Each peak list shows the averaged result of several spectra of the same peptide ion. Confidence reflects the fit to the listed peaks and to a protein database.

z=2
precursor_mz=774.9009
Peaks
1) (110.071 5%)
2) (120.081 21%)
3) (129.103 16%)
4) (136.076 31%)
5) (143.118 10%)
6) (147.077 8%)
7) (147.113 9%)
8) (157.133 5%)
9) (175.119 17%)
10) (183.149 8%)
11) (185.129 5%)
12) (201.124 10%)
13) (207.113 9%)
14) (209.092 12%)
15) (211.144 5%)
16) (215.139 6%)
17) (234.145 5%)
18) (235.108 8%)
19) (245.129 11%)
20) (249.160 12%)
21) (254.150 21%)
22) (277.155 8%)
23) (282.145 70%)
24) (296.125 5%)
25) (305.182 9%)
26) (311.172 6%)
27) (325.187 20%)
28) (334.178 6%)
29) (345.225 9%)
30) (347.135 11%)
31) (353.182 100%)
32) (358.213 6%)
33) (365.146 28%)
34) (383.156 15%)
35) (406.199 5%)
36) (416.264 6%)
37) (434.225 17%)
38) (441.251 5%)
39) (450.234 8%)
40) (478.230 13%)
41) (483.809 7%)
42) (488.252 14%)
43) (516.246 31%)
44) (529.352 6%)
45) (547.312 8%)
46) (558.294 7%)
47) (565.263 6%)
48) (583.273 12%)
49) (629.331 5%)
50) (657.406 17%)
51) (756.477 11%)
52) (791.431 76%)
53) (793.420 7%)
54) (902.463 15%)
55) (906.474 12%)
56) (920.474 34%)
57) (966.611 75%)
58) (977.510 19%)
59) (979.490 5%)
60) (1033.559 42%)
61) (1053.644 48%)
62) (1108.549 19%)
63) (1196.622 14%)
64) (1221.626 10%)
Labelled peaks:
147.113,y1
234.145,y2
305.182,y3
434.225,y4
547.312,y5
791.431,y7
920.474,y8
1033.559,y9
1196.622,y10
282.145,b3
353.182,b4
516.246,b5
629.331,b6
129.103,y1-H2O
902.463,y8-H2O
254.150,a3
325.187,a4
488.252,a5
207.113,internal-AY-CO
235.108,internal-AY
245.129,internal-PF
249.160,internal-YL-CO
277.155,internal-YL
334.178,internal-VAY
358.213,internal-PFI
406.199,internal-YLE
558.294,internal-PFIEA
120.081,Imm-F
136.076,Imm-Y
ID: Q[Gln->pyro-Glu]AVAYLEPFIEASK [99%]
Elemental formula: C73H109N15O22
Explained intensity: 58%
From protein: Methionine synthase (metH, P13009)
Order not fixed by the main ion series: Q1-V3, P8-F9

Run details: Sample organism: Escherichia coli. Fragmentation type: HCD.